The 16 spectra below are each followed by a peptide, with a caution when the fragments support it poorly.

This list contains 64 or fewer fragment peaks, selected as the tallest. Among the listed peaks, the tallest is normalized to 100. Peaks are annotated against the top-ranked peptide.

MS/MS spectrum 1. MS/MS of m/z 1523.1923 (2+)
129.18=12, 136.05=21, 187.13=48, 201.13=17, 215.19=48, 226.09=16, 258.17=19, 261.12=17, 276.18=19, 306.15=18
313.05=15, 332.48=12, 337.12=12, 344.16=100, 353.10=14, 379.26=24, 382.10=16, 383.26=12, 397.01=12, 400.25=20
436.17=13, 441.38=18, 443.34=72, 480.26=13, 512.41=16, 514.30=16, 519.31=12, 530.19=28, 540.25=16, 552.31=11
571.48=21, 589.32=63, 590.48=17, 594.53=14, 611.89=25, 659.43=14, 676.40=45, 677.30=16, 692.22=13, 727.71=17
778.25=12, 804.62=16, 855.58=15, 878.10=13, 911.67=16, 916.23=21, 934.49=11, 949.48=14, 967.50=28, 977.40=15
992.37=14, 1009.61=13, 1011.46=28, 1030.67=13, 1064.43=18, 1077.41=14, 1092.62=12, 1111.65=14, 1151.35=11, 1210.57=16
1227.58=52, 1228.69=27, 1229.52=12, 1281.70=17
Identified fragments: -
Plausible peptides: not identified

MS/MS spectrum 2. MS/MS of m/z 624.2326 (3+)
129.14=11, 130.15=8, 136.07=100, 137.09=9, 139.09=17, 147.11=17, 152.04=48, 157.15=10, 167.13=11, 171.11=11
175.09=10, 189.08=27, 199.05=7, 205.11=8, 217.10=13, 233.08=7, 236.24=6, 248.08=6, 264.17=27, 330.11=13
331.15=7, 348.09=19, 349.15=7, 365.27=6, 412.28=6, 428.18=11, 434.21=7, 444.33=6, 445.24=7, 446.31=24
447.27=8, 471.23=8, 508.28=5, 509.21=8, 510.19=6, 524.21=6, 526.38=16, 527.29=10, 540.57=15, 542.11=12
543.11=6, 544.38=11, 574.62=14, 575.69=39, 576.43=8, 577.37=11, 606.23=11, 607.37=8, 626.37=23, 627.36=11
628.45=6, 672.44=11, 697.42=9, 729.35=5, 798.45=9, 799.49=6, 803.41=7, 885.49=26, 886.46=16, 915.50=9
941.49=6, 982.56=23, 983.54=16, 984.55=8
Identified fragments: -
Plausible peptides: unknown

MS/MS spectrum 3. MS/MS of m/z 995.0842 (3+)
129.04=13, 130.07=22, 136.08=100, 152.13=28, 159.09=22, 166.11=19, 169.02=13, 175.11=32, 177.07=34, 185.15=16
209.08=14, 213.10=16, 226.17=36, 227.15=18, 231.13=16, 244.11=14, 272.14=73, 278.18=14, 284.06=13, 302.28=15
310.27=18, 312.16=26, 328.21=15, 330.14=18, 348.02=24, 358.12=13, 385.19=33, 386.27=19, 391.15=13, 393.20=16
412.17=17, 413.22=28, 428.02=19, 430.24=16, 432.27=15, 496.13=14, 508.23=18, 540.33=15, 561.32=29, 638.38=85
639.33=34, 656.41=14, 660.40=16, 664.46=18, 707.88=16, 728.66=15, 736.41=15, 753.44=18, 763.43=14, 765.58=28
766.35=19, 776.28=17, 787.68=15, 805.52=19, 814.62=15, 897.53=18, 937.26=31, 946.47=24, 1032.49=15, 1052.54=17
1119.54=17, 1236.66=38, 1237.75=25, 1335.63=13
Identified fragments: -
Plausible peptides: unidentified

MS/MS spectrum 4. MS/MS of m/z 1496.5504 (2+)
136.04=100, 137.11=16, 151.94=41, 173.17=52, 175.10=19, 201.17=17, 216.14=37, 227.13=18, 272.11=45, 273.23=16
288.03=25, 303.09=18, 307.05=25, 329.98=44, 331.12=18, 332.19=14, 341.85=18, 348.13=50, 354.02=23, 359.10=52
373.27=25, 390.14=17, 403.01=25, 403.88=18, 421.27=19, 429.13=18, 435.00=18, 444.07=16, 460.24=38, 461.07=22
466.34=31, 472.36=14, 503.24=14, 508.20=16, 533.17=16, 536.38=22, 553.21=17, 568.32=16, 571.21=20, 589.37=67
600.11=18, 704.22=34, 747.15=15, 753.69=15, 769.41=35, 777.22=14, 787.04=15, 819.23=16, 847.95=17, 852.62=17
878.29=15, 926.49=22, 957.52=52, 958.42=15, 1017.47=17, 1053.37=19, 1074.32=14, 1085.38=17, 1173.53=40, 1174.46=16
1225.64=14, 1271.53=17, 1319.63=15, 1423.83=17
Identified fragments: -
Plausible peptides: no confident match

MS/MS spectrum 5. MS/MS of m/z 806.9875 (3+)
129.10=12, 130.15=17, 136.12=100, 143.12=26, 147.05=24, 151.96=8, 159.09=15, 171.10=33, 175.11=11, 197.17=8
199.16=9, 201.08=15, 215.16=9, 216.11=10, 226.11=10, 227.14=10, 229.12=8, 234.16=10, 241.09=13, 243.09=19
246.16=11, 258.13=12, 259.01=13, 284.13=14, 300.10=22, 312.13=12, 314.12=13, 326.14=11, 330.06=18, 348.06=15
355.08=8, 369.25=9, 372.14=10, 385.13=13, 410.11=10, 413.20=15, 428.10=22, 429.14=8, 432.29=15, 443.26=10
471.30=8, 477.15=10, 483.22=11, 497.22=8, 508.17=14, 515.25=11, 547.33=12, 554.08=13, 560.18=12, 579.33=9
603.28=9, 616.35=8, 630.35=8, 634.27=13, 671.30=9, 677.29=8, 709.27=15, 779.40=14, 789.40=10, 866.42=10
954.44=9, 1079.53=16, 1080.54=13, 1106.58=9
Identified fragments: -
Plausible peptides: no reliable match

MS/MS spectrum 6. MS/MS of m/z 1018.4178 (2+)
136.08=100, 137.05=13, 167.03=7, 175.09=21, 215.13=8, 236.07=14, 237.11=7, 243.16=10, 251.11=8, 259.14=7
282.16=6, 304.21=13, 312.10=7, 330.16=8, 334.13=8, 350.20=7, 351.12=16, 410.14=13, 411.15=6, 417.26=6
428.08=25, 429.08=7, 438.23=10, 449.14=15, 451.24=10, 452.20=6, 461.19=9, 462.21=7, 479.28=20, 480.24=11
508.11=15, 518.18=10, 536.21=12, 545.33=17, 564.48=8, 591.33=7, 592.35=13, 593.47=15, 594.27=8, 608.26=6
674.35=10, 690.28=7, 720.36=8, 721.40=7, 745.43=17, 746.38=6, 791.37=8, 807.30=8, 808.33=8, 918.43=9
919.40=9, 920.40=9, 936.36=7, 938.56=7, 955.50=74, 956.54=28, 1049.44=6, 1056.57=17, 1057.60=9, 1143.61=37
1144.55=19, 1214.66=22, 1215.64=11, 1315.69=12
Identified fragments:
m/z 175.09: y1 +R
m/z 304.21: y2 +E
m/z 417.26: y3 +I
m/z 545.33: y4 +Q
m/z 674.35: y5 +E
m/z 745.43: y6 +A
m/z 955.50: y8 +PI
m/z 1056.57: y9 +T
m/z 1143.61: y10 +S
m/z 1214.66: y11 +A
m/z 1315.69: y12 +T
m/z 938.56: y8-NH3
m/z 167.03: b2-H3PO4
m/z 334.13: b3-H3PO4
m/z 449.14: b4-H3PO4
m/z 536.21: b5-H3PO4
m/z 746.38: y6 isotope
m/z 956.54: y8 isotope
m/z 1057.60: y9 isotope
m/z 1144.55: y10 isotope
m/z 1215.64: y11 isotope
Plausible peptides:
1. S[+79.9663]PS[+79.9663]DSSTASTPIAEQIER - 80%
2. S[+79.9663]PSDS[+79.9663]STASTPIAEQIER - 15%
3. S[+79.9663]PSDSS[+79.9663]TASTPIAEQIER - 5%
The doubt is over which residue is modified.
Protein: Drebrin (Dbn1, Q9QXS6)

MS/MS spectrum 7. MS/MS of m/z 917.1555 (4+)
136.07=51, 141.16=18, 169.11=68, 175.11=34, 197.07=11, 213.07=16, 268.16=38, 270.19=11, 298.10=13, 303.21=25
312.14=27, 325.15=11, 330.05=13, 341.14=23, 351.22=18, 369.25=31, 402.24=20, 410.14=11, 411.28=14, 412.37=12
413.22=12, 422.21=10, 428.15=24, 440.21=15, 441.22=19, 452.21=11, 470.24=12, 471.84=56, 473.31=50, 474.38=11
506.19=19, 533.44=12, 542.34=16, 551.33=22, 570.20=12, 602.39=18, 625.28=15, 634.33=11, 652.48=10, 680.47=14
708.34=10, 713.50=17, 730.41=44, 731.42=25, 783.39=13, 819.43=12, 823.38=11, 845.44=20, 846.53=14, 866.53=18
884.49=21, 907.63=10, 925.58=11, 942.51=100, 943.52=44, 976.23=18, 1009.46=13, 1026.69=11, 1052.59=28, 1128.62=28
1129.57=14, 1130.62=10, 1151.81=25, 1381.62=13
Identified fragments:
m/z 175.11: y1 +R
m/z 303.21: y2 +Q
m/z 402.24: y3 +V
m/z 473.31: y4 +A
m/z 602.39: y5 +E
m/z 730.41: y6 +Q
m/z 845.44: y7 +D
m/z 942.51: y8 +P
m/z 471.84: y8++
m/z 1128.62: y10 +GE
m/z 452.21: b5
m/z 551.33: b6 +V
m/z 652.48: b7 +T
m/z 783.39: b8 +M
m/z 884.49: b9 +T
m/z 1052.59: b11 +PA
m/z 533.44: b6-H2O
m/z 634.33: b7-H2O
m/z 866.53: b9-H2O
m/z 474.38: y4 isotope
m/z 731.42: y6 isotope
m/z 846.53: y7 isotope
m/z 943.52: y8 isotope
m/z 1129.57: y10 isotope
Plausible peptides:
1. GPSPLVTMTPAVPAVT[+79.9663]PVDEES[+79.9663]SDGEPDQEAVQR - 40%
2. GPSPLVTMTPAVPAVT[+79.9663]PVDEESS[+79.9663]DGEPDQEAVQR - 35%
3. GPSPLVTMTPAVPAVTPVDEES[+79.9663]S[+79.9663]DGEPDQEAVQR - 15%
The doubt is over which residue is modified.
Protein: Serine/threonine-protein kinase SIK3 (Sik3, Q6P4S6)

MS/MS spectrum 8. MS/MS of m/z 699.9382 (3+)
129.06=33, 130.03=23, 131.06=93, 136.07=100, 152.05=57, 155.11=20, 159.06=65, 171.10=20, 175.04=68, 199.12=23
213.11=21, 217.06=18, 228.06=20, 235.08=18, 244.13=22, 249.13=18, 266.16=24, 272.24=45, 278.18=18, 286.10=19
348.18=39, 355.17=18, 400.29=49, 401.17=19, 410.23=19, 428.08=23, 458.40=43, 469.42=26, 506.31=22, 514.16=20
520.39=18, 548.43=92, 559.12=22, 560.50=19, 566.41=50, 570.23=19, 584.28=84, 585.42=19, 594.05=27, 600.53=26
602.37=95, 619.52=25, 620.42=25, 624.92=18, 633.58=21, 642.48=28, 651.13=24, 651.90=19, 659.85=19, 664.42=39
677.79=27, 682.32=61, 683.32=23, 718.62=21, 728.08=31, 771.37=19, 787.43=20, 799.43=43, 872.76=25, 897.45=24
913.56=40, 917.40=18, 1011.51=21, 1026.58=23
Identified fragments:
m/z 175.04: y1 +R
m/z 400.29: y3 +PK
m/z 682.32: y5 +DS[+79.9663]
m/z 897.45: y7 +SQ
m/z 1011.51: y8 +N
m/z 506.31: y8++
m/z 159.06: b2 +SA
m/z 286.10: y2-NH3
m/z 469.42: y4-H3PO4
m/z 584.28: y5-H3PO4
m/z 799.43: y7-H3PO4
m/z 1026.58: y9-H3PO4
m/z 228.06: b3-H3PO4
m/z 659.85: b13-H3PO4++
m/z 131.06: a2
m/z 913.56: b17-H3PO4++ or y8-H3PO4
m/z 401.17: y3 isotope
m/z 585.42: y5-H3PO4 isotope
m/z 683.32: y5 isotope
Plausible peptides:
1. SAS[+79.9663]SDTSEELNSQDS[+79.9663]PKR - 30%
2. SASS[+79.9663]DTSEELNSQDS[+79.9663]PKR - 25%
3. SASSDT[+79.9663]SEELNSQDS[+79.9663]PKR - 20%
4. SASSDTS[+79.9663]EELNSQDS[+79.9663]PKR - 15%
The doubt is over which residue is modified.
Protein: Na(+)/H(+) exchange regulatory cofactor NHE-RF1 (Nherf1, P70441)

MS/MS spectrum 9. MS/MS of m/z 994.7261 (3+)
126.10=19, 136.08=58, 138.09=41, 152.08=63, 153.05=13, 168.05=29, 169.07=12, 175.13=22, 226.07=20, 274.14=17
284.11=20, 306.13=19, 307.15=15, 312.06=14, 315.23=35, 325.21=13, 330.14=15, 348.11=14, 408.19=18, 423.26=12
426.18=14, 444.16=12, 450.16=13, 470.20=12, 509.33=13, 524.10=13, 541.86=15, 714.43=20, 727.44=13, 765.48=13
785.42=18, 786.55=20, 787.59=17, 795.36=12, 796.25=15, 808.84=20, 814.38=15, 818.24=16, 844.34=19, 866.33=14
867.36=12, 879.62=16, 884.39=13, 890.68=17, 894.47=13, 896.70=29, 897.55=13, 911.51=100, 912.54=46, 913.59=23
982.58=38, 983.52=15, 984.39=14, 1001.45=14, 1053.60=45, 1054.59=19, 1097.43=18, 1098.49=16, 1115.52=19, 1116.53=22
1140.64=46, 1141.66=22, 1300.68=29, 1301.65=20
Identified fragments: -
Plausible peptides: not identified

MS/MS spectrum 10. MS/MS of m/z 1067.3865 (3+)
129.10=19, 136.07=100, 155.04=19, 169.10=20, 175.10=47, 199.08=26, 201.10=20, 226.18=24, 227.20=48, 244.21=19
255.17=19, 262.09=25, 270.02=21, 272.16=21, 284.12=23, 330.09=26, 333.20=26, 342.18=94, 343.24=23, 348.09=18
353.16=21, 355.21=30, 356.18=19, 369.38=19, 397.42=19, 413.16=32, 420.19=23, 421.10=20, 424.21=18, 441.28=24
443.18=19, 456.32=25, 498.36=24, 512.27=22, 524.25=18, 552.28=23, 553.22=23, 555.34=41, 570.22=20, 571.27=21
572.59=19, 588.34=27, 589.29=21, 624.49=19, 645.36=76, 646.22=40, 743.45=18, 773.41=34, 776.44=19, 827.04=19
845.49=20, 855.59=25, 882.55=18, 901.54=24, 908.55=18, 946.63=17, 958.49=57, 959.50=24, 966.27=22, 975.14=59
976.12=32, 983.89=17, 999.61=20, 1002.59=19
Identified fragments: -
Plausible peptides: unknown

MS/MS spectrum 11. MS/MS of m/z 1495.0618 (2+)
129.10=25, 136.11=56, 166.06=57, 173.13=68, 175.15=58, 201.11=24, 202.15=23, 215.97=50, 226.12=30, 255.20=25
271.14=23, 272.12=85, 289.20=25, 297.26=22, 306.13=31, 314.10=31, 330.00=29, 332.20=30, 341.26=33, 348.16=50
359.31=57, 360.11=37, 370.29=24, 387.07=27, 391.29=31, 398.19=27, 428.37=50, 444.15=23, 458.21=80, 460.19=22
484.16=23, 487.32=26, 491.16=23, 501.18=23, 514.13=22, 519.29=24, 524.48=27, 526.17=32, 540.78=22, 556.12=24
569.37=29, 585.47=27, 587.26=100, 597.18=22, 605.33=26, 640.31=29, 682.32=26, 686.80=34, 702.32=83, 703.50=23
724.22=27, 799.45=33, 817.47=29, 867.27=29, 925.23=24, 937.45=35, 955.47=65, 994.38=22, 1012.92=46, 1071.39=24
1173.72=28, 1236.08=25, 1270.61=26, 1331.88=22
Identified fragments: -
Plausible peptides: unknown

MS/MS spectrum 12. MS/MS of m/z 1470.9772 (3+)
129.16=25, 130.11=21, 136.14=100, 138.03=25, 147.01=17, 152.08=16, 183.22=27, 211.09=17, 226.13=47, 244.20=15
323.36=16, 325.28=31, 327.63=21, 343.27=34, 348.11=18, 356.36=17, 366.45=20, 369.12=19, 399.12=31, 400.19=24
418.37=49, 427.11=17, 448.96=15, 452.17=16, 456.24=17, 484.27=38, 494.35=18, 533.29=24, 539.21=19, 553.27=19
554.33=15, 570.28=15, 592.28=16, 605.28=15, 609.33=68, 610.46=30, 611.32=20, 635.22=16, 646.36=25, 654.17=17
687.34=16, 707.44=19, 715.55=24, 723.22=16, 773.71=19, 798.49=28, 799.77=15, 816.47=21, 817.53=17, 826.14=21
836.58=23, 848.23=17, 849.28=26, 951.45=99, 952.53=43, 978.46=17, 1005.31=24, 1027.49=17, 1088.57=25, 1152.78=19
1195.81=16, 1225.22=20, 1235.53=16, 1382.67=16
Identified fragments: -
Plausible peptides: unknown

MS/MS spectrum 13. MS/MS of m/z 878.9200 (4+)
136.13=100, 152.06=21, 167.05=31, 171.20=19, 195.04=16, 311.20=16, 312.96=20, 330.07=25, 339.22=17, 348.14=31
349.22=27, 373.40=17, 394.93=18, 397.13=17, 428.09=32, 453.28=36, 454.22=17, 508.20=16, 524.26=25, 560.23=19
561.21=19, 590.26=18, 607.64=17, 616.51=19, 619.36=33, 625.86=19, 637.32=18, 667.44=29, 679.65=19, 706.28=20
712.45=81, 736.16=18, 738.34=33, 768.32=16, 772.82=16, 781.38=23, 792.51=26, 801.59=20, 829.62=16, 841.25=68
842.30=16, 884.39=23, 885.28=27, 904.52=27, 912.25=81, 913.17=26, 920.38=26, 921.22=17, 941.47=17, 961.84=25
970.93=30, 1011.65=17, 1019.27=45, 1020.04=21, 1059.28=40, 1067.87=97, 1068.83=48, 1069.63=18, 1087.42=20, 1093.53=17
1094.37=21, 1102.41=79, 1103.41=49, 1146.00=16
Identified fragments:
m/z 428.09: y3 +RPR
m/z 312.96: y5++ +PV
m/z 348.14: y6++ +A
m/z 792.51: y7 +P
m/z 616.51: y12++
m/z 841.25: y16++
m/z 561.21: y16+++
m/z 884.39: y17++ +S
m/z 590.26: y17+++
m/z 970.93: y19++ +TA
m/z 1019.27: y20++ +P
m/z 738.34: b7
m/z 904.52: b9-H3PO4
m/z 171.20: a2
m/z 1102.41: y21++ or y22-H3PO4++
Plausible peptides:
1. TPSPPEEPS[+79.9663]PLPS[+79.9663]PTASPNHTLAPASPAPVRPR - 65%
2. TPS[+79.9663]PPEEPSPLPS[+79.9663]PTASPNHTLAPASPAPVRPR - 5%
3. TPSPPEEPS[+79.9663]PLPSPT[+79.9663]ASPNHTLAPASPAPVRPR - 5%
The doubt is over which residue is modified.

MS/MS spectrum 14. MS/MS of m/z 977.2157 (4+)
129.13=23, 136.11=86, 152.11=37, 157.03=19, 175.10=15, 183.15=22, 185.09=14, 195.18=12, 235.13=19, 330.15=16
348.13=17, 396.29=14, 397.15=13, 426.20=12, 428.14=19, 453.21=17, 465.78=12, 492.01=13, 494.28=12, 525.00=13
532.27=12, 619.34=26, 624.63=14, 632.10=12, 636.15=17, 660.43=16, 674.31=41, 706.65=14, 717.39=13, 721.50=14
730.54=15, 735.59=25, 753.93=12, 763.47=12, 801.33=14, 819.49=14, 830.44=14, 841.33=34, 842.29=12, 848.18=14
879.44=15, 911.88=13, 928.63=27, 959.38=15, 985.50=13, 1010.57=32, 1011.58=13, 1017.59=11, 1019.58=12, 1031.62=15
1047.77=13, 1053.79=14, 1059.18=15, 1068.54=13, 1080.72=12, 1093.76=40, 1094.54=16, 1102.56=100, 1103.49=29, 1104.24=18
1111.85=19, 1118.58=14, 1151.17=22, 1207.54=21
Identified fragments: -
Plausible peptides: unidentified

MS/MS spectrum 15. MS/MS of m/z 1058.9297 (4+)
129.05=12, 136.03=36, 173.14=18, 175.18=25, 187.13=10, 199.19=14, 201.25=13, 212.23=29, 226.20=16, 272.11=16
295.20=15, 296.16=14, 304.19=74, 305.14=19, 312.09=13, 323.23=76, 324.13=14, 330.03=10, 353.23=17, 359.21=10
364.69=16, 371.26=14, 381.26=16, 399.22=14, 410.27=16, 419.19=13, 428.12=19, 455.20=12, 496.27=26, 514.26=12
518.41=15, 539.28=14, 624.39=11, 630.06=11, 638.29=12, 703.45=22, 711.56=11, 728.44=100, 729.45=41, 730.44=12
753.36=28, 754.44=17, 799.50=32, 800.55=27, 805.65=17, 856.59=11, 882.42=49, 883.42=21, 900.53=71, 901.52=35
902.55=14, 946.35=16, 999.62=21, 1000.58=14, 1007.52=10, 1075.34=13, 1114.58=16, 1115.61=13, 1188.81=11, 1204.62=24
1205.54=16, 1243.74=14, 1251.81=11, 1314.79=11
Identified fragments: -
Plausible peptides: no peptide assigned

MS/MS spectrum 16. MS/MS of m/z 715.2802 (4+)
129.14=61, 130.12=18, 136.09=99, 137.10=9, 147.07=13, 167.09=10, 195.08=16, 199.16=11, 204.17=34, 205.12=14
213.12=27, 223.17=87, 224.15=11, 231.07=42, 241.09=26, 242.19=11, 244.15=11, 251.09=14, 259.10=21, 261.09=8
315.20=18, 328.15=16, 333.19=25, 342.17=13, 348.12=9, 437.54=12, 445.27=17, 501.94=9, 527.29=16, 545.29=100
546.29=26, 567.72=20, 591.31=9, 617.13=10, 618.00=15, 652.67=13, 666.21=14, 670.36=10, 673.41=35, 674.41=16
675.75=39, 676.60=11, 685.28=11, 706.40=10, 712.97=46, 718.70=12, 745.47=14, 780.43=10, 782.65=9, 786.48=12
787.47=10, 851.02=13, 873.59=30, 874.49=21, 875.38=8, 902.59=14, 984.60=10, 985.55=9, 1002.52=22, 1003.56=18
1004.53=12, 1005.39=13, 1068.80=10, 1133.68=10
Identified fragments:
m/z 147.07: y1 +K
m/z 204.17: y2 +G
m/z 333.19: y3 +E
m/z 167.09: y3++
m/z 545.29: y5 +PD
m/z 673.41: y6 +K
m/z 786.48: y7 +L
m/z 873.59: y8 +S
m/z 1002.52: y9 +E
m/z 501.94: y9++
m/z 1133.68: y10 +M
m/z 618.00: y11++ +T
m/z 782.65: y14++ +ESL
m/z 851.02: y15++ +H
m/z 259.10: b2 +EE
m/z 712.97: b11++
m/z 129.14: y1-H2O
m/z 315.20: y3-H2O
m/z 527.29: y5-H2O
m/z 241.09: b2-H2O
m/z 328.15: b3-H3PO4
m/z 231.07: a2
m/z 984.60: b16-H2O++ or y9-H2O
m/z 136.09: Y immonium
m/z 546.29: y5 isotope
m/z 874.49: y8 isotope
Plausible peptides:
1. EES[+79.9663]YES[+79.9663]SGEHESLTMESLKPDEGK - 30%
2. EESYES[+79.9663]S[+79.9663]GEHESLTMESLKPDEGK - 25%
3. EES[+79.9663]YESS[+79.9663]GEHESLTMESLKPDEGK - 20%
The doubt is over which residue is modified.

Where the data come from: The sample was obtained from Mus musculus. Instrument used: Orbitrap Fusion Lumos. Fragment masses are of low resolution, good to about 0.5 m/z.